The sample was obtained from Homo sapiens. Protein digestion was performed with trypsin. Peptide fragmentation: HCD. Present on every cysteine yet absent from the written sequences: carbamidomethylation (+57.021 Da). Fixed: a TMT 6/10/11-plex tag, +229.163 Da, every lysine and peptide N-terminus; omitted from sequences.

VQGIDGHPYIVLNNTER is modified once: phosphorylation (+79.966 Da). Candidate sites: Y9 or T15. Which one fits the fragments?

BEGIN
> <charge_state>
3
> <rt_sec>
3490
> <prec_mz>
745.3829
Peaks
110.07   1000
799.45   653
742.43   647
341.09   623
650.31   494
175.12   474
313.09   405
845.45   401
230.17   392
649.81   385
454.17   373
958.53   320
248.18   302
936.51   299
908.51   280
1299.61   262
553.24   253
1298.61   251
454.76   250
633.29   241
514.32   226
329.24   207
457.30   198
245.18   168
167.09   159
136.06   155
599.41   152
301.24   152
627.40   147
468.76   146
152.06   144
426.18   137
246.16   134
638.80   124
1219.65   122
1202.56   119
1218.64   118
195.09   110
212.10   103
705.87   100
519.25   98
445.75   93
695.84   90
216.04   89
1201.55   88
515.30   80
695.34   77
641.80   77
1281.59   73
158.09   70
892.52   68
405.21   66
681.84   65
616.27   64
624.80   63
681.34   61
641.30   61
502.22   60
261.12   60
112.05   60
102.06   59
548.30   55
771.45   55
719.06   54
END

It sits on Y9: VQGIDGHPY[Phospho]IVLNNTER. y5 at 633.29, y7 at 845.45 and y8 at 958.53: consistent with Y9, not with T15.

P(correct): 0.90
Peak assignments:
y1 +R	175.12
y3 +TE	405.21
y4 +N	519.25
y5 +N	633.29
y7 +VL	845.45
y8 +I	958.53
y9 +Y[Phospho]	1201.55
y10 +P	1298.61
y10^2	649.81
b1 +V	329.24
b2 +Q	457.30
b3 +G	514.32
b4 +I	627.40
b5 +D	742.43
b6 +G	799.45
b7 +H	936.51
b7^2	468.76
b9^2 +PY[Phospho]	638.80
b10^2 +I	695.34
y1-17	158.09
y4-17	502.22
y5-17	616.27
y10-17	1281.59
y10-17^2	641.30
a1	301.24
a4	599.41
a6	771.45
a7	908.51
int(GH-28)	167.09
int(GH)	195.09
int(PY[Phospho]-28)	313.09
int(PY[Phospho])	341.09
int(PY[Phospho]I)	454.17
int(PY[Phospho]IV)	553.24
immonium E	102.06
immonium H	110.07
immonium Y(ph)	216.04
whole tag	230.17
y10-17^2 M+1	641.80
y10^2 M+1	650.31
b10^2 M+1	695.84
y9 M+1	1202.56
y10 M+1	1299.61